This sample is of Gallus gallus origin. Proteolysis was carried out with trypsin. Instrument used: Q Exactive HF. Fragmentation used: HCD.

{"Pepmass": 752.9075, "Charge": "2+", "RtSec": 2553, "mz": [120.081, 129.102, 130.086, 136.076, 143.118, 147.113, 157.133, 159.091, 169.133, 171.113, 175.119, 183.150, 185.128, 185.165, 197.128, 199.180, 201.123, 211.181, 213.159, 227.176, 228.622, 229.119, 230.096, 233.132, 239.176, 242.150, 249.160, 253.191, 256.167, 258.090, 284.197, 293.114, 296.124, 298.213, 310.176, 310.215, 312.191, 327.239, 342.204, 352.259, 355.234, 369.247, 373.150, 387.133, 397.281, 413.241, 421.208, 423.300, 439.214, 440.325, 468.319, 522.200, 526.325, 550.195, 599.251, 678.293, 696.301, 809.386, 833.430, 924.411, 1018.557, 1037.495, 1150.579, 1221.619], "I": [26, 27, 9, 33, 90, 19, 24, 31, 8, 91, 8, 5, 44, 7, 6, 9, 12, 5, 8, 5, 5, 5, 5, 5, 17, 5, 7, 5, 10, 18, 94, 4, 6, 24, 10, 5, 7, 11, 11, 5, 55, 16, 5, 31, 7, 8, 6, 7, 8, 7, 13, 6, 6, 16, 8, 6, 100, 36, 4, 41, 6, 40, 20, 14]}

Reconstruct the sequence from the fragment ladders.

Precursor m/z 752.9075 at 2+ works out to 1503.800 Da neutral mass.

From the C-terminus, the y series, with water plus one proton (19.018) as its origin:
y1 147.113: +128.095 = K
y2 310.176: +163.063 = Y
y3 439.214: +129.038 = E
y4 599.251: +160.037 = C(+57.02)
y5 696.301: +97.050 = P
y6 809.386: +113.085 = L/I
y7 924.411: +115.025 = D
y8 1037.495: +113.084 = L/I
y9 1150.579: +113.084 = L/I
y10 1221.619: +71.040 = A
Last y ion to MH+: 283.19 = a stretch of undetermined residues

We read the b series from the N-terminus, starting from a proton (1.007):
b2 171.113: +170.106 = possibly A + V, or G + L/I
b3 284.197: +113.084 = L/I
b4 355.234: +71.037 = A
b5 468.319: +113.085 = L/I

Putting the steps together: [gap 170.106]LALLDLPC(+57.02)EYK. This is not a full sequence. Read L as L or I.

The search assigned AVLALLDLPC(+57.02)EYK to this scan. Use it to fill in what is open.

AV accounts for the 170.106 gap (calc. 170.106).
Whole peptide: calculated 1503.801 Da, measured 1503.800.

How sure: secure
Assigned peaks: {"696.301": "y5+", "284.197": "b3+", "171.113": "b2+", "143.118": "a2+", "355.234": "b4+", "185.128": "int. LA", "924.411": "y7+", "1037.495": "y8+", "809.386": "y6+", "136.076": "Imm-Y", "387.133": "int. PC(+57.02)E", "129.102": "y1-H2O+", "298.213": "int. LAL", "157.133": "int. LA-CO", "1150.579": "y9+", "147.113": "y1+", "258.090": "int. PC(+57.02)", "550.195": "int. PC(+57.02)EY", "1221.619": "y10+", "468.319": "b5+", "201.123": "int. LD-CO", "342.204": "int. LLD", "327.239": "a4+", "310.176": "y2+", "199.180": "int. LL-CO", "130.086": "y1-NH3+", "439.214": "y3+", "599.251": "y4+", "413.241": "int. ALLD", "213.159": "int. VL", "185.165": "int. VL-CO", "440.325": "a5+", "397.281": "int. VLAL", "678.293": "y5-H2O+", "421.208": "y3-H2O+", "227.176": "int. LL", "229.119": "int. LD", "230.096": "int. PC(+57.02)-CO", "293.114": "int. EY"}